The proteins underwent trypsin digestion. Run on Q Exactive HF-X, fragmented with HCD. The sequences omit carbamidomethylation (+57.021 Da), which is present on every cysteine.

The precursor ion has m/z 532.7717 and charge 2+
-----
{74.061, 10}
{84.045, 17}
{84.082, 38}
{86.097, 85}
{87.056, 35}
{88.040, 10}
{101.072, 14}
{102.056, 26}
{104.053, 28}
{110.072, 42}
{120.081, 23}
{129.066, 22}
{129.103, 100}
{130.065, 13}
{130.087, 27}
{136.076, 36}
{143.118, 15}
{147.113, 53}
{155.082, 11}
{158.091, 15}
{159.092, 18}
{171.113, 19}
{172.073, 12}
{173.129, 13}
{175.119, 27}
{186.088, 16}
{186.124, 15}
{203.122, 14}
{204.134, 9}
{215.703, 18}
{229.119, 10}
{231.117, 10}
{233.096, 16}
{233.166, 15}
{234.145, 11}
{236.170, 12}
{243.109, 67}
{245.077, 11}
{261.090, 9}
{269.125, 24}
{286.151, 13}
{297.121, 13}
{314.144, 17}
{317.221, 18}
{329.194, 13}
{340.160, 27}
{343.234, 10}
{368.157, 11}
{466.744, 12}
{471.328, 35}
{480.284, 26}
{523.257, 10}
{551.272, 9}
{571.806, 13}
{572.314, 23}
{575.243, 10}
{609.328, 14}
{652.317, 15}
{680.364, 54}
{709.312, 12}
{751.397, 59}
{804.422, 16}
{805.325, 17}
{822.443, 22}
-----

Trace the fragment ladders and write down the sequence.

Precursor m/z 532.7717 at 2+ works out to 1063.529 Da neutral mass.

y ladder (C-terminus first), start = water + proton (19.018):
y1 147.113: +128.095 = K
y3 317.221: +170.108 = a gap (could be A + V, or G + L/I, in either order)
y4 480.284: +163.063 = Y
y5 609.328: +129.044 = E
y6 680.364: +71.036 = A
y7 751.397: +71.033 = A
y8 822.443: +71.046 = A
Last y ion to whole peptide (MH+): 242.09 = a gap (could be N + Q, in either order)

b ladder (N-terminus first), start = proton (1.007):
b 129.066: +128.059 = a gap (could be Q, or A + G, in either order)
b 243.109: +114.043 = N
b 314.144: +71.035 = A

Result: [128.059]NAAAEY[170.108]K, incomplete where a mass is shown.

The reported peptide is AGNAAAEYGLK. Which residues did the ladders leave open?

AG accounts for the 128.059 gap (calc. 128.059).
GL accounts for the 170.108 gap (calc. 170.106).
Whole peptide: calculated 1063.530 Da, measured 1063.529.

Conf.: secure, 99%
Peak assignments: 129.103 [y1-H2O], 86.097 [immonium L/I], 243.109 [b3], 751.397 [y7], 680.364 [y6], 147.113 [y1], 84.082 [immonium K-NH3], 136.076 [immonium Y], 87.056 [immonium N], 130.087 [y1-NH3], 102.056 [immonium E], 480.284 [y4], 129.066 [b2], 822.443 [y8], 317.221 [y3], 84.045 [immonium E-H2O], 314.144 [b4], 804.422 [y8-H2O], 101.072 [a2], 609.328 [y5], 297.121 [b4-NH3], 286.151 [a4], 368.157 [b5-NH3]